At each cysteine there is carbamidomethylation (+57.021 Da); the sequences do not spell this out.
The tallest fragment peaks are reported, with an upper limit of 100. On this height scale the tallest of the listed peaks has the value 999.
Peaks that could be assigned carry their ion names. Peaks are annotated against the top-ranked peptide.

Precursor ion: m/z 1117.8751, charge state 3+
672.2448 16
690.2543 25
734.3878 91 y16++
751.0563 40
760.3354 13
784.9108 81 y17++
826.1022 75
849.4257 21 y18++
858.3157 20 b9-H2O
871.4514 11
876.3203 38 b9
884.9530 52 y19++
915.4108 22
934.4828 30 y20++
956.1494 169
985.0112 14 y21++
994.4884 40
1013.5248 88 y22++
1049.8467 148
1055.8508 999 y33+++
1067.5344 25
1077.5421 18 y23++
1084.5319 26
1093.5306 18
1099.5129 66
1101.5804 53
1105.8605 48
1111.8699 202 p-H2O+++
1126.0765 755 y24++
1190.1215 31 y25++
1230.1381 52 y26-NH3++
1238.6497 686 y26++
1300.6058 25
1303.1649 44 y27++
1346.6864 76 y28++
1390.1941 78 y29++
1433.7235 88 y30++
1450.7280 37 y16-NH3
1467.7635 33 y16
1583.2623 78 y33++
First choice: GEPSDSSSEPKPQGTVAETPGAASAAAAEVGRPSR (confidence 90%)
Modifications: none; Theoretical neutral mass: 3350.5975 Da; Mass error: +1.8 ppm; Explained intensity: 82%; Bonds covered: 16 of 34; Protein match: Rhoptry protein ROP9 (BN1205_103560, A0A125YHP1); Protein's organism: Toxoplasma gondii; Observed mass: 3350.603 Da; Order not fixed by the main ion series: G1-E2, P3-D5, P20-R35

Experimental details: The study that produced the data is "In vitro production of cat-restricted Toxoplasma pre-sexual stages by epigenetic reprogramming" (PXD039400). The study's record names Homo sapiens and Toxoplasma gondii RH. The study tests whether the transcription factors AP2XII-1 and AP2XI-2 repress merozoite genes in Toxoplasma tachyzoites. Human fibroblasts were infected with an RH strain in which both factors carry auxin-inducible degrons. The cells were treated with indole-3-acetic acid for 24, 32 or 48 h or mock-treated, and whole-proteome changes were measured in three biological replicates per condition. Sample conditions: strain: RH AP2XII-1 mAID / AP2XI-2 mAID; material: infected human foreskin fibroblast cells; genotype: AP2XII-1 and AP2XI-2 conditional double knockdown (auxin-inducible degron); treatment: indole-3-acetic acid (AP2 depletion); time: 48 h; medium: DMEM with 10% fetal bovine serum. Protein cleavage by trypsin. The mass spectrometer was Q Exactive HF.